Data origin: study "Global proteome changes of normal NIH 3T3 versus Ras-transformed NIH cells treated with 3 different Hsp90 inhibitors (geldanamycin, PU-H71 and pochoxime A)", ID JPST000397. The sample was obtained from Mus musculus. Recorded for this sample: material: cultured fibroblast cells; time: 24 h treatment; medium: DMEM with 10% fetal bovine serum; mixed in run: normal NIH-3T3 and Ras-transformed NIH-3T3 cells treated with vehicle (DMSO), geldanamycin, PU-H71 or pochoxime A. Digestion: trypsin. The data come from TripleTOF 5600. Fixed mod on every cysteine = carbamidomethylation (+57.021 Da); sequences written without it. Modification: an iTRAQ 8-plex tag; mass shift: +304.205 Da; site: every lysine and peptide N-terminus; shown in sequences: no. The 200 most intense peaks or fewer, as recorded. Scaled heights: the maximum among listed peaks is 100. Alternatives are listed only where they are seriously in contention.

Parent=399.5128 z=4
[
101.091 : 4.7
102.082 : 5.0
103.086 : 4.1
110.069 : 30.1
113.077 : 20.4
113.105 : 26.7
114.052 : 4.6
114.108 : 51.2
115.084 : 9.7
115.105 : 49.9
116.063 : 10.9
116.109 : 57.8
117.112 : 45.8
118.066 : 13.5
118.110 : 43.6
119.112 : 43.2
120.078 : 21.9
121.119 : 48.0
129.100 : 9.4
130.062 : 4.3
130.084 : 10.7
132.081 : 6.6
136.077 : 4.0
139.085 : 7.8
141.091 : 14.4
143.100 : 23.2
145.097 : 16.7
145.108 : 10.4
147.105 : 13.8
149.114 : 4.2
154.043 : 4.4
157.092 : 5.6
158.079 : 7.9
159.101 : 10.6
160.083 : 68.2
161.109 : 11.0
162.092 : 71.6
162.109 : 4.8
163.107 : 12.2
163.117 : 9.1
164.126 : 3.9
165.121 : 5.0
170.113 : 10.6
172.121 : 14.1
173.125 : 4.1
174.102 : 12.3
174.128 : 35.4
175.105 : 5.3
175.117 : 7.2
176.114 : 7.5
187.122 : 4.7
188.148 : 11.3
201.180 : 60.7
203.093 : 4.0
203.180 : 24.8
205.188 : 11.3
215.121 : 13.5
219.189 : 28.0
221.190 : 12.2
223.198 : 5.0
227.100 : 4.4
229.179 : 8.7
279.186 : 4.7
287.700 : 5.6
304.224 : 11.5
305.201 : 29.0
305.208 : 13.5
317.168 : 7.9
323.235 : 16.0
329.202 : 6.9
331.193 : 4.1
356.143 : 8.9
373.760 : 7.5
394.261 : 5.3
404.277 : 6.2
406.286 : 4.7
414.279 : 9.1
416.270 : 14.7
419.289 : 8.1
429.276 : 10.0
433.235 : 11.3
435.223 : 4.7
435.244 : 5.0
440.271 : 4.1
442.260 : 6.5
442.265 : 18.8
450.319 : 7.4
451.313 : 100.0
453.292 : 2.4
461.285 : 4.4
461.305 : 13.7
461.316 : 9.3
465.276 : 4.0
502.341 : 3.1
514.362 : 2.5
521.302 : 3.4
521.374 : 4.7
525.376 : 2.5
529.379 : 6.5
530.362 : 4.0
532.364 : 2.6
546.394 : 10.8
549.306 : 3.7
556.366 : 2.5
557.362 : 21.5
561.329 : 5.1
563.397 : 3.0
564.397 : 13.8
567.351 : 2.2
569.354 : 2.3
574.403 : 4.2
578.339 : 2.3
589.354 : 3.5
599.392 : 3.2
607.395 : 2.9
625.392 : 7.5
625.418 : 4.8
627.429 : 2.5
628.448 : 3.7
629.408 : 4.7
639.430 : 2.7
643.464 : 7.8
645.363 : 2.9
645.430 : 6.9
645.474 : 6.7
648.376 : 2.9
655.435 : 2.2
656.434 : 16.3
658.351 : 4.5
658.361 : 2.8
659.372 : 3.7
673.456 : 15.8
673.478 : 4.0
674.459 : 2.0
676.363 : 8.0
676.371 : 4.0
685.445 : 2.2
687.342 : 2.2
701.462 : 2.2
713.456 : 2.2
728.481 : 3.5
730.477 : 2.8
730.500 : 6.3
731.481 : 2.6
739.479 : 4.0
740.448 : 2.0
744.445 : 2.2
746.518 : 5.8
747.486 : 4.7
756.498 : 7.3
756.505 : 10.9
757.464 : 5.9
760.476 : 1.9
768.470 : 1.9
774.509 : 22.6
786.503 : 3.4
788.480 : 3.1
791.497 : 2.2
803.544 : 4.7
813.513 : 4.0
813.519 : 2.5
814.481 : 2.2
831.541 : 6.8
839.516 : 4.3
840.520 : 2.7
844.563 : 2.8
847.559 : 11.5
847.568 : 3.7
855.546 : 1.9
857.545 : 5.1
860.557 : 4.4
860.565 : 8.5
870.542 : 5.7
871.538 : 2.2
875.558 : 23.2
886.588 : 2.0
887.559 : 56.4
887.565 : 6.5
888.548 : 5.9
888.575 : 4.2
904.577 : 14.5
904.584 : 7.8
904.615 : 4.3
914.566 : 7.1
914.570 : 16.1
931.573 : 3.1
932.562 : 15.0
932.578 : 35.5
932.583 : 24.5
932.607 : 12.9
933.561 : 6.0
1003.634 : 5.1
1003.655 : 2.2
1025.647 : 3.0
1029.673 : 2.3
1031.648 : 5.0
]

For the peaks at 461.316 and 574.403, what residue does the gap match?
gap=113.087; residue=leucine or isoleucine (L/I); residue mass=113.084

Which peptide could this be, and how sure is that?
RLVTTGVLK, probability 99%

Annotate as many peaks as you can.
451.313	y1
564.397	y2
461.316	b1
574.403	b2
287.700	b2++
673.456	b3
774.509	b4
875.558	b5
932.583	b6
1031.648	b7
904.577	y6-H2O
1003.634	y7-H2O
557.362	b2-NH3
279.186	b2-NH3++
656.434	b3-NH3
756.505	b4-H2O
857.545	b5-H2O
429.276	b5-H2O++
914.570	b6-H2O
546.394	a2
645.474	a3
746.518	a4
847.559	a5
904.584	a6
1003.655	a7
113.105	reporter
114.108	reporter
115.105	reporter
116.109	reporter
117.112	reporter
118.110	reporter
119.112	reporter
121.119	reporter
674.459	b3 isotope

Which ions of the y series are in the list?
y1 and y2.

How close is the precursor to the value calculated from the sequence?
The deviation from the calculated m/z of 399.5171 is -10.7 ppm.

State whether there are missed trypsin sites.
Missed after R1; count 1.